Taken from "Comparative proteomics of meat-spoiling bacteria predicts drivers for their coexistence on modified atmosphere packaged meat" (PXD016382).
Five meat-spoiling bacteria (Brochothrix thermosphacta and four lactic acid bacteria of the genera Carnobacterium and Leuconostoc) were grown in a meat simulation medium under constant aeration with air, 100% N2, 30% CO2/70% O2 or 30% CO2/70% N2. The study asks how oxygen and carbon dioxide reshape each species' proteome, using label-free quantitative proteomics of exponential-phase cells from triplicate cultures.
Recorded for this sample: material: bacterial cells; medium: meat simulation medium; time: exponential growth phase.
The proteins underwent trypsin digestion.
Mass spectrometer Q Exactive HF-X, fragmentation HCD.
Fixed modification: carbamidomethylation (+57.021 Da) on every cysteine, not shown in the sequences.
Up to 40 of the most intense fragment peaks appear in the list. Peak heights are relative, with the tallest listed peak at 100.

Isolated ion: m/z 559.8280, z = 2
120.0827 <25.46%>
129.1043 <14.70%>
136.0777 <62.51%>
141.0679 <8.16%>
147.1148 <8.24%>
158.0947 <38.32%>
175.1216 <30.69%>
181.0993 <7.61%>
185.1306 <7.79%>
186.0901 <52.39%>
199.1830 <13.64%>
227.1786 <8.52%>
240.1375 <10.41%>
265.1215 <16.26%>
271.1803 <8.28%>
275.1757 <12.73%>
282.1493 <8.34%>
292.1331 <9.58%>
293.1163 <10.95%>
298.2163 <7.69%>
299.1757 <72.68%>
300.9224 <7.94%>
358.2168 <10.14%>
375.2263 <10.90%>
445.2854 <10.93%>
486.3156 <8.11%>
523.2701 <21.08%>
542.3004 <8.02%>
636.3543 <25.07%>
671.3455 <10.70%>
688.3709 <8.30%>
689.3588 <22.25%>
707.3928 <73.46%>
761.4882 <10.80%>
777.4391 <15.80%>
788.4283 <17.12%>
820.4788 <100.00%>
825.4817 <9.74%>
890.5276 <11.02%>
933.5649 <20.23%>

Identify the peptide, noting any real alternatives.
1. NAIIALANYR 0.99

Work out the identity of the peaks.
y1 at 175.1216, y4 at 523.2701, y5 at 636.3543, y6 at 707.3928, y7 at 820.4788, y8 at 933.5649, b2 at 186.0901, b3 at 299.1757, b3-17 at 282.1493, a2 at 158.0947, a3 at 271.1803, int AI at 185.1306, int II-28 at 199.1830, int II at 227.1786, int AII at 298.2163, imm(Y) at 136.0777